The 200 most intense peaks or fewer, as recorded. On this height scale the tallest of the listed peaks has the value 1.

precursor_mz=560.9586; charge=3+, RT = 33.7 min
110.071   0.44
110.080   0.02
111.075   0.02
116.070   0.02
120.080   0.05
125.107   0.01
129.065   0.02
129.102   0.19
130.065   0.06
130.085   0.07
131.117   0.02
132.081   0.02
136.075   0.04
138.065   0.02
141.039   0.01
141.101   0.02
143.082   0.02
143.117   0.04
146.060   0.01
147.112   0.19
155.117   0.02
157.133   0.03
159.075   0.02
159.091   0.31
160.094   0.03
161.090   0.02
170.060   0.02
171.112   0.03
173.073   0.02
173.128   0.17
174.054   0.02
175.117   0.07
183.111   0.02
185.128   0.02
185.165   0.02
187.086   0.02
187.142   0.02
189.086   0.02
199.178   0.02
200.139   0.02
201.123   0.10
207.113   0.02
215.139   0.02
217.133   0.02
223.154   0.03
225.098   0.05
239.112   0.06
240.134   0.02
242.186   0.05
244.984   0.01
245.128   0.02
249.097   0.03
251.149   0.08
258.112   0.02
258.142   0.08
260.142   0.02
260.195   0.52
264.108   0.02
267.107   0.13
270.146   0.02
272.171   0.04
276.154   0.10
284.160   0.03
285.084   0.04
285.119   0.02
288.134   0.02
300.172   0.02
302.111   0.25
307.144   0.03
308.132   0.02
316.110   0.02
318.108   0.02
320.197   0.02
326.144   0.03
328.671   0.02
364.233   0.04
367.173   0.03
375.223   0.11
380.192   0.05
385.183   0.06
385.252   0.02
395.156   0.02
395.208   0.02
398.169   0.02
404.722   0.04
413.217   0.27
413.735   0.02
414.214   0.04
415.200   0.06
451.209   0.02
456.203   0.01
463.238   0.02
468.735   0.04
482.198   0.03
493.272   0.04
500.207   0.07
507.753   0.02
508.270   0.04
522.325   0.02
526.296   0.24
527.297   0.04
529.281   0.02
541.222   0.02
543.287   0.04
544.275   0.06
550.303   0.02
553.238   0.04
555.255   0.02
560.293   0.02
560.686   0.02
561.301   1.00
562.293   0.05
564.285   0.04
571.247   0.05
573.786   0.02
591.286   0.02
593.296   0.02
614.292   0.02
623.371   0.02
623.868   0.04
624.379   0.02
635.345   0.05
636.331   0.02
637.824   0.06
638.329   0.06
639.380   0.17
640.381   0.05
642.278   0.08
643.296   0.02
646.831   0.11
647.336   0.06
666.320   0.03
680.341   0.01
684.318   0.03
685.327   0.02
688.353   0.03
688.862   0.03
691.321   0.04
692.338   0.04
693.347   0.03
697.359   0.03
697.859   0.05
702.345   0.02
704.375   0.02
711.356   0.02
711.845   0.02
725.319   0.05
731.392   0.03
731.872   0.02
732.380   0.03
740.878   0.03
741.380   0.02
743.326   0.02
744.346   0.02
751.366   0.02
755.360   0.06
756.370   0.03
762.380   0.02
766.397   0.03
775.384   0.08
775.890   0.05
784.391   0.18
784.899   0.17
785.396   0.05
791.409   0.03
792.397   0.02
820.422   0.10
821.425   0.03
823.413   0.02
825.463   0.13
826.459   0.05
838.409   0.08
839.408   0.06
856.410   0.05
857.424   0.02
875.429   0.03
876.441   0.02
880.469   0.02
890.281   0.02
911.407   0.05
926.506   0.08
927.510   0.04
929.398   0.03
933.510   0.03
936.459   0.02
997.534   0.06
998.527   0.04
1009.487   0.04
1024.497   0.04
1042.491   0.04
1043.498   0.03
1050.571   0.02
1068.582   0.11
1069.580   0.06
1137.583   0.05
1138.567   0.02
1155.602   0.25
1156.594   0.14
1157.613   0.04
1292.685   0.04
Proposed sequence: ISSTHSAATWLLHEK 99%
Monoisotopic mass: 1679.8631 Da
Mass error: -5.4 ppm
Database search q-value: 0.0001
Residues the ladder does not order: H5-S6
Annotated peaks: 110.071 [H immonium]; 111.075 [H immonium M+1]; 129.102 [y1-H2O]; 130.065 [y2-NH3++]; 130.085 [y1-NH3]; 143.082 [internal AA]; 147.112 [y1]; 159.075 [internal SA]; 159.091 [W immonium]; 160.094 [W immonium M+1]; 161.090 [internal ST-CO]; 173.128 [a2]; 183.111 [b2-H2O]; 189.086 [internal ST]; 201.123 [b2]; 207.113 [y3++]; 223.154 [internal LH-CO]; 225.098 [internal HS]; 239.112 [internal TH]; 249.097 [internal HE-H2O]; 251.149 [internal LH]; 258.142 [y2-H2O]; 267.107 [internal HE]; 270.146 [b3-H2O]; 276.154 [y2]; 288.134 [internal TW]; 300.172 [internal WL]; 307.144 [b6++]; 308.132 [internal STH-H2O]; 320.197 [y5++]; 326.144 [internal STH]; 364.233 [internal LLH]; 367.173 [internal HSAA]; 380.192 [internal LHE]; 395.208 [y3-H2O]; 404.722 [y6-NH3++]; 413.217 [y3]; 493.272 [internal LLHE]; 526.296 [y4]; 527.297 [y4 M+1]; 637.824 [y11-H2O++]; 638.329 [y11-H2O++ M+1]; 639.380 [y5]; 640.381 [y5 M+1]; 646.831 [y11++]; 647.336 [y11++ M+1]; 666.320 [b7-H2O]; 684.318 [b7]; 685.327 [b7 M+1]; 688.353 [y12-H2O++]; 688.862 [y12-NH3++]; 697.359 [y12++]; 731.872 [y13-H2O++]; 732.380 [y13-NH3++]; 740.878 [y13++]; 741.380 [y13++ M+1]; 755.360 [b8]; 756.370 [b8 M+1]; 775.384 [y14-H2O++]; 775.890 [y14-H2O++ M+1]; 784.391 [y14++]; 784.899 [y14++ M+1]; 785.396 [y14++ M+2]; 825.463 [y6]; 826.459 [y6 M+1]; 838.409 [b9-H2O]; 839.408 [b9-H2O M+1]; 856.410 [b9]; 926.506 [y7]; 927.510 [y7 M+1]; 997.534 [y8]; 1024.497 [b10-H2O]; 1042.491 [b10]; 1043.498 [b10 M+1]; 1050.571 [y9-H2O]; 1068.582 [y9]; 1069.580 [y9 M+1]; 1137.583 [b11-H2O]; 1138.567 [y10-NH3]; 1155.602 [b11]; 1292.685 [y11]

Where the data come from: The digesting enzyme was trypsin. Spectra from Orbitrap Exploris 480, fragmentation method HCD.